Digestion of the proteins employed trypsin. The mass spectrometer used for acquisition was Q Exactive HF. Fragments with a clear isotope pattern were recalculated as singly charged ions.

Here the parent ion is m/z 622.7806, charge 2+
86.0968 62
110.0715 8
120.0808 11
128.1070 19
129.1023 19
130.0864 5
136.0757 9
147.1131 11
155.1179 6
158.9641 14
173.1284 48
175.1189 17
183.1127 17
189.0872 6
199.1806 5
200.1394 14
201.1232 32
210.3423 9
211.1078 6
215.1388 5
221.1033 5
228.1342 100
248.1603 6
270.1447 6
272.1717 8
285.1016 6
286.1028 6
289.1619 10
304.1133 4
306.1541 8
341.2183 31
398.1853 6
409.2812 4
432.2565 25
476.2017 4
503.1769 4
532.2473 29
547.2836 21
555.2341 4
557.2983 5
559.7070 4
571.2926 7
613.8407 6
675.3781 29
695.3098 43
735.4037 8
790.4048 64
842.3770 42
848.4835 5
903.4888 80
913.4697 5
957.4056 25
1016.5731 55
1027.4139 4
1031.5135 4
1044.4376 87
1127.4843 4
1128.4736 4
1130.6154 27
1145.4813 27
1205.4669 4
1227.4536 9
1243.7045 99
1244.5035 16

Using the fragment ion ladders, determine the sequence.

The precursor sits at m/z 622.7806 with charge 2+, so the neutral mass is 1243.547 Da.

y ladder as read from the C-terminus, with water plus a proton (19.018) as the base:
y1 175.1189: +156.1011 = R
y2 289.1619: +114.0430 = N
y4 532.2473: +243.0854 = possibly D + Q, or E + N, or G + W (order not shown)
y5 695.3098: +163.0625 = Y
y6 842.3770: +147.0672 = F
y7 957.4056: +115.0286 = D
y8 1044.4376: +87.0320 = S
y9 1145.4813: +101.0437 = T
MH+ - last y ion: 99.07 = V

Partial sequence: VTSDFY(243.0854 Da)NR.

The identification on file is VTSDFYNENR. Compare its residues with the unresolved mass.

243.0854 Da is NE, whose residues add up to 243.086.
The whole peptide comes to 1243.547 Da, against 1243.547 measured.

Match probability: 0.99
Assignments: 120.08 immonium F, 136.08 immonium Y, 173.13 a2, 175.12 y1, 183.11 b2-H2O, 201.12 b2, 270.14 b3-H2O, 286.10 int(TSD-H2O), 289.16 y2, 304.11 int(TSD), 532.25 y4, 695.31 y5, 842.38 y6, 957.41 y7, 1027.41 y8-NH3, 1044.44 y8, 1127.48 y9-H2O, 1128.47 y9-H2O isotope, 1145.48 y9